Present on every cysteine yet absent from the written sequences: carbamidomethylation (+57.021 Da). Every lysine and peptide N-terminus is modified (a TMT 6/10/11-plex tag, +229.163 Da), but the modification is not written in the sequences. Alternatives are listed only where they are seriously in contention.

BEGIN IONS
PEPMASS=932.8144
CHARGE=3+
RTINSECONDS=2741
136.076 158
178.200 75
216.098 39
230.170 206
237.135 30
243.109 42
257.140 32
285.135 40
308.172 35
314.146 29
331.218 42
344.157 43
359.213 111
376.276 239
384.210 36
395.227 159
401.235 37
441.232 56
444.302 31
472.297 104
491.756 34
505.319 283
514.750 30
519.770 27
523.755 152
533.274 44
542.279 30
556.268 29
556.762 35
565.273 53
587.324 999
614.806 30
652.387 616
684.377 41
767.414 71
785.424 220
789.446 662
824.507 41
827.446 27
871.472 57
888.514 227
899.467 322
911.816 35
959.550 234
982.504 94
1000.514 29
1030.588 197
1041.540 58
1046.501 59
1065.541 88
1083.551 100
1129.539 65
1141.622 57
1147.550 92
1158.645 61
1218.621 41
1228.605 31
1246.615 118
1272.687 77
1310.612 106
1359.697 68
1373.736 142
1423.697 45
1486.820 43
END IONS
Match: ELDPTNM[Oxidation]TYITNQAAVHFEK
Confidence: 99%
Modified residues: oxidation on M7
Molecular formula: C118[13C]8H196N28[15N]2O39S
Calculated mass: 2795.4206 Da
Explained intensity: 86%
Backbone bonds with an ion: 19 of 19
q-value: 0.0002
Protein: Stress-induced-phosphoprotein 1 (Stip1, Q60864)
Location: 253-272
Species: Mus musculus
Precursor neutral mass: 2795.421 Da
Residues the ladder does not order: none
Fragment matches:
b3: 587.324
y4: 789.446
y3: 652.387
b6: 899.467
y2: 505.319
y1: 376.276
y6: 959.550
y5: 888.514
b5: 785.424
tag ion: 230.170
y7: 1030.588
y4++: 395.227
imm. Y: 136.076
y10: 1373.736
b9-CH4SO: 1246.615
b1: 359.213
b9: 1310.612
b2: 472.297
b8-CH4SO: 1083.551
b7-CH4SO: 982.504
b8: 1147.550
y9: 1272.687
b5-H2O: 767.414
b10-CH4SO: 1359.697
b8-H2O: 1129.539
y8: 1158.645
b7: 1046.501
y8-NH3: 1141.622
a6: 871.472
b10: 1423.697
y11: 1486.820
int. TNQ: 344.157
a1: 331.218
int. NQ: 243.109
b4: 684.377
int. HF: 285.135
int. TN: 216.098
int. AVH: 308.172
int. HF-CO: 257.140
a2: 444.302
int. VH: 237.135
int. NQA: 314.146

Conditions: Biological source: Mus musculus. Sample details: run type: fraction series; material: liver; genotype: Hlcs floxed; time: 24 h fasted; tmt mix: eGFP-injected control and iCre-injected Hlcs liver knockout; fraction: 1. Peptides were generated by digestion with trypsin. Mass spectrometer Orbitrap Fusion Lumos, fragmentation HCD.